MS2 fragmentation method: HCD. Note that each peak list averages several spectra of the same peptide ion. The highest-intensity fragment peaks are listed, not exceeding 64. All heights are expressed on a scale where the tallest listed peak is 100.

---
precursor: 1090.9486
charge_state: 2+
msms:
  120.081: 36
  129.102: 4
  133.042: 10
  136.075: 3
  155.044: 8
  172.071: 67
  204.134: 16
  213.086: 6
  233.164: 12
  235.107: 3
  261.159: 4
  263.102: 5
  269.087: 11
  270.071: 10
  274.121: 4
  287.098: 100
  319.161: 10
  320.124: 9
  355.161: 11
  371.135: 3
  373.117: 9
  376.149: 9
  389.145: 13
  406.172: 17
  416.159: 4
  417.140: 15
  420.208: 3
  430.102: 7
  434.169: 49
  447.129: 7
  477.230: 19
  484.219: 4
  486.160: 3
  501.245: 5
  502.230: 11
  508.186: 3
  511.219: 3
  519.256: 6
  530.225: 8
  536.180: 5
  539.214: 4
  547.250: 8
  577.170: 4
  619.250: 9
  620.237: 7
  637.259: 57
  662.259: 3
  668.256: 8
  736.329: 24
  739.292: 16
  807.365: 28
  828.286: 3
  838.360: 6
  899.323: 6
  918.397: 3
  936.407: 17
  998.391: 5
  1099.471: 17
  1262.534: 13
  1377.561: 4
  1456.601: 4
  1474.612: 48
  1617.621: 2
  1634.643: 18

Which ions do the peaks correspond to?
imm F	120.081
y1-H2O	129.102
imm C(cam)	133.042
imm Y	136.075
b2-NH3	155.044
b2	172.071
y2	204.134
PD internal	213.086
FI-CO internal	233.164
DF-CO internal	235.107
FI internal	261.159
DF internal	263.102
b3-H2O	269.087
b3-NH3	270.071
IC(cam) internal	274.121
b3	287.098
y3	319.161
GDF internal	320.124
C(cam)PD internal	373.117
PDY internal	376.149
a4	406.172
b4-H2O	416.159
b4-NH3	417.140
y4	420.208
b4	434.169
y5	477.230
a5	519.256
b5-NH3	530.225
C(cam)PDY internal	536.180
PDYY internal	539.214
b5	547.250
y6-H2O	619.250
y6-NH3	620.237
y6	637.259
PDYYE internal	668.256
y7	736.329
PDYYEA internal	739.292
y8	807.365
y9-H2O	918.397
y9	936.407
y10	1099.471
y11	1262.534
y12	1377.561
y13-H2O	1456.601
y13	1474.612
y14-NH3	1617.621
y14	1634.643

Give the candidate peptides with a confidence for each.
NGDFIC(cam)PDYYEAVC(cam)GTDGK
Assignment confidence: 0.99

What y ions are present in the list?
y2, y3, y4, y5, y6, y7, y8, y9, y10, y11, y12, y13 and y14.

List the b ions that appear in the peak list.
b2, b3, b4 and b5.

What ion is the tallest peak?
Identity of m/z 287.098: b3 - the first 3 residues (NGD), charge 1+.